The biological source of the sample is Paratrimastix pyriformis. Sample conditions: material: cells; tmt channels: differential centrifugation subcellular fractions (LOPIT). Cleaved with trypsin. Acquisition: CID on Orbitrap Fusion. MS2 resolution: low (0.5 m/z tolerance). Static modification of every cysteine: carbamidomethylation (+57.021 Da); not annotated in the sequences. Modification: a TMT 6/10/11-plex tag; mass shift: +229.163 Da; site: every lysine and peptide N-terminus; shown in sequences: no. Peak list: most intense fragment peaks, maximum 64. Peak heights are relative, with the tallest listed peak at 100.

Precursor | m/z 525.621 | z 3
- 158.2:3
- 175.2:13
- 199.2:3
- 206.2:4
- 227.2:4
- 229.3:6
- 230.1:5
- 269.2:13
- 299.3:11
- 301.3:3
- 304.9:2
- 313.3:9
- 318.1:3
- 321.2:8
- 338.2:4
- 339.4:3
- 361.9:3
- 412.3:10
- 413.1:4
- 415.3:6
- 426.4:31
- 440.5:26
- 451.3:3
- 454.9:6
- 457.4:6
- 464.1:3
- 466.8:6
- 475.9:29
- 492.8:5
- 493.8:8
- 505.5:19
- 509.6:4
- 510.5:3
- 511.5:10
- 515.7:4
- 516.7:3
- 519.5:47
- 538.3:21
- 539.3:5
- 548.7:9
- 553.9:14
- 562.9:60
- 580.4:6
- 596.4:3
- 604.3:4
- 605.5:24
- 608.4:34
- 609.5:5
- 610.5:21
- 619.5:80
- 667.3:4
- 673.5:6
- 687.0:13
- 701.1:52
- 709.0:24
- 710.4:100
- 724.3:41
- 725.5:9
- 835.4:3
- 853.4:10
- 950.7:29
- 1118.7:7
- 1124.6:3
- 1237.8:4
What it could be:
  ARPAPEGESLYR (prob. 0.99)
Elemental formula: C66[13C]4H112N19[15N]O21; Calculated monoisotopic mass: 1573.8415 Da; Share of listed intensity explained: 64%; Bond coverage: 11 of 11; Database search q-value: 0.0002; From protein: Actin-binding protein F (PAPYR_115, A0ABQ8UXR4); Taxon: Paratrimastix pyriformis; Residues whose order the peaks leave open: none
Ions assigned:
175.2 → y1
338.2 → y2
451.3 → y3
538.3 → y4
667.3 → y5
724.3 → y6
853.4 → y7
950.7 → y8
475.9 → y8^2
511.5 → y9^2
1118.7 → y10
301.3 → b1
457.4 → b2
229.3 → b2^2
313.3 → b4^2
361.9 → b5^2
426.4 → b6^2
454.9 → b7^2
519.5 → b8^2
1124.6 → b9
562.9 → b9^2
1237.8 → b10
619.5 → b10^2
701.1 → b11^2
158.2 → y1-NH3
321.2 → y2-NH3
835.4 → y7-H2O
466.8 → y8-H2O^2
608.4 → b4-NH3
553.9 → b9-H2O^2
610.5 → b10-H2O^2
539.3 → y4 iso1
609.5 → b4-NH3 iso1
725.5 → y6 iso1